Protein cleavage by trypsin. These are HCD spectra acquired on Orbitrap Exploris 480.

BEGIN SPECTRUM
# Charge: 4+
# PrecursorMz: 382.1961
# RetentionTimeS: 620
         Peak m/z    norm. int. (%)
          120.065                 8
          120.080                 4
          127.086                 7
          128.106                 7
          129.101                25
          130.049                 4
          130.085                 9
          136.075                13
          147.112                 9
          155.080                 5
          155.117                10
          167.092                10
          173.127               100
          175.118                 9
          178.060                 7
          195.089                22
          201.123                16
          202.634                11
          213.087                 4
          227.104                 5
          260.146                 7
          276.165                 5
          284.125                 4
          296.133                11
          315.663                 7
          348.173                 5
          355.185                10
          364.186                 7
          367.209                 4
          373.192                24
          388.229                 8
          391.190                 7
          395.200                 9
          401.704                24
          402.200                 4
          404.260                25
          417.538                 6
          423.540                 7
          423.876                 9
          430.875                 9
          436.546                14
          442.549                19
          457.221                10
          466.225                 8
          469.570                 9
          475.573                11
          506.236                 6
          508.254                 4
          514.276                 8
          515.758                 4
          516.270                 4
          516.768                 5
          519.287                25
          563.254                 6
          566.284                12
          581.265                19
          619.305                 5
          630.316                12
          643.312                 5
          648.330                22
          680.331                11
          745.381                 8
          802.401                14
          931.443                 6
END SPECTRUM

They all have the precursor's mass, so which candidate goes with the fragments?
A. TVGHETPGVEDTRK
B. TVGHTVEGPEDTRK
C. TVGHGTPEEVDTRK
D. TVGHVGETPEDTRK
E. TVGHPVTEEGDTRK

It's B: TVGHTVEGPEDTRK. Matched b and y fragment ions: 12 for A, 20 for B, 11 for C, 16 for D and 11 for E.

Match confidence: 0.99
Explained peaks: y1 at 147.112 | y3 at 404.260 | y3^2 at 202.634 | y4 at 519.287 | y4^2 at 260.146 | y5 at 648.330 | y6 at 745.381 | y6^2 at 373.192 | y7 at 802.401 | y7^2 at 401.704 | y8 at 931.443 | y8^2 at 466.225 | y9^2 at 515.758 | y10^2 at 566.284 | y11^3 at 423.540 | y12^3 at 442.549 | y13^3 at 475.573 | b2 at 201.123 | b4 at 395.200 | b8^2 at 391.190 | y1-18 at 129.101 | y1-17 at 130.085 | y5-18 at 630.316 | y5-18^2 at 315.663 | y6-18^2 at 364.186 | y8-18^2 at 457.221 | a2 at 173.127 | a4 at 367.209 | int GP-28 at 127.086 | int GP at 155.080 | int PE at 227.104 | int GHT at 296.133 | y11^3 M+1 at 423.876